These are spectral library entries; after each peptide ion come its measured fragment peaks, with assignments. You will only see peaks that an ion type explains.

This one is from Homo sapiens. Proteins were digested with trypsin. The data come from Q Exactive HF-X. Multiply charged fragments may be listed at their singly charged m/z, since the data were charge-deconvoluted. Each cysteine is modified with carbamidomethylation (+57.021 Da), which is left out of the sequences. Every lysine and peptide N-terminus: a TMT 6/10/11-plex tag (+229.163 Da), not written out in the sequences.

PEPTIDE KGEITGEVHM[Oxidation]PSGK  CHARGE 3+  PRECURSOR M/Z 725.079
  110.071;4210 immonium H
  230.171;10000 tag ion
  358.266;887 y1-H2O+
  376.277;1706 y1+
  433.298;2668 y2+
  617.383;6621 y4+
  700.422;1756 y5-CH4SO+
  1044.647;887 b6+
  1145.696;2463 a7+
  1173.691;8433 b7+
  1244.761;939 a8+
  1272.759;3667 b8+
  1381.825;827 a9+
  1409.819;868 b9+
Confidence in the match: 99%

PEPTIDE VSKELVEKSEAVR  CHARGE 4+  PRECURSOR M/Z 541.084
  158.093;435 y1-NH3+
  175.119;2401 y1+
  230.171;2808 tag ion
  329.239;415 b1+
  345.225;634 y3+
  902.573;710 b4+
  918.560;308 y6+
  1015.656;761 b5+
  1114.727;315 b6+
  1146.669;317 y8+
  1243.770;420 b7+
  1601.027;460 b8+
  1688.062;338 b9+
  1789.108;872 a10+
  1817.103;2140 b10+
  1833.088;894 y12+
  1860.145;392 a11+
  1888.137;1283 b11+
  2161.321;10000 precursor+
Confidence in the match: 99%

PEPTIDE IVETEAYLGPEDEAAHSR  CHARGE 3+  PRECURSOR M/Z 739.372
  102.055;1598 immonium E
  110.072;2512 immonium H
  136.076;9971 immonium Y
  155.082;1212 int. GP
  175.120;1705 y1+
  199.108;830 int. PE-CO
  227.103;900 int. PE
  230.171;5552 tag ion
  262.152;1083 y2+
  315.260;787 a1+
  342.132;1019 int. PED
  343.255;1714 b1+
  382.185;640 y3-NH3+
  399.211;1038 y3+
  470.248;1141 y4+
  541.286;2078 y5+
  571.367;2355 b3+
  654.405;1893 b4-H2O+
  670.329;2568 y6+
  672.415;2106 b4+
  773.463;877 a5+
  783.447;2245 b5-H2O+
  785.356;2773 y7+
  801.458;7095 b5+
  872.496;10000 b6+
  914.400;1541 y8+
  1007.566;964 a7+
  1011.452;4360 y9+
  1035.560;3130 b7+
  1068.474;6211 y10+
  1181.557;1241 y11+
Confidence in the match: 99%

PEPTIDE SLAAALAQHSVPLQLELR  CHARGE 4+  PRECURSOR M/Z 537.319
  101.071;2158 immonium Q
  110.072;5181 immonium H
  158.093;1531 y1-NH3+
  175.119;4504 y1+
  197.129;1105 int. VP
  207.088;1387 int. HS-H2O
  225.099;1110 int. HS
  230.171;1760 tag ion
  271.178;1157 y2-NH3+
  288.204;5728 y2+
  317.203;1187 b1+
  417.247;2622 y3+
  430.288;2549 b2+
  501.325;4297 b3+
  530.332;5137 y4+
  572.362;5664 b4+
  641.361;1840 y5-NH3+
  643.400;7017 b5+
  658.390;3657 y5+
  756.483;3430 b6+
  771.475;984 y6+
  827.522;3914 b7+
  868.528;2271 y7+
  955.581;3618 b8+
  1064.644;900 a9+
  1092.639;2747 b9+
  1151.676;1393 a10+
  1161.661;10000 b10-H2O+
  1179.671;5732 b10+
  1260.730;4194 b11-H2O+
Confidence in the match: 99%

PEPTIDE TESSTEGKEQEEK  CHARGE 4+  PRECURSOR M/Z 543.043
  102.055;4107 immonium E
  230.171;10000 tag ion
  331.219;1810 b1+
  376.277;6246 y1+
  415.288;2589 int. GK
  432.267;865 a2+
  460.262;4941 b2+
  487.309;1694 y2-H2O+
  505.320;5410 y2+
  519.299;1149 a3+
  529.282;1882 b3-H2O+
  547.294;4189 b3+
  606.331;1172 a4+
  616.315;3338 b4-H2O+
  616.351;1288 y3-H2O+
  634.325;2757 b4+
  634.362;3877 y3+
  717.362;2040 b5-H2O+
  717.898;1382 y8++
  735.374;1543 b5+
  744.410;840 y4-H2O+
  745.394;1359 y4-NH3+
  1250.701;1238 a8+
  1278.697;2567 b8+
  1288.720;1746 y7-NH3+
  1305.744;4963 y7+
  1407.741;1516 b9+
  1416.769;1588 y8-H2O+
Confidence in the match: 99%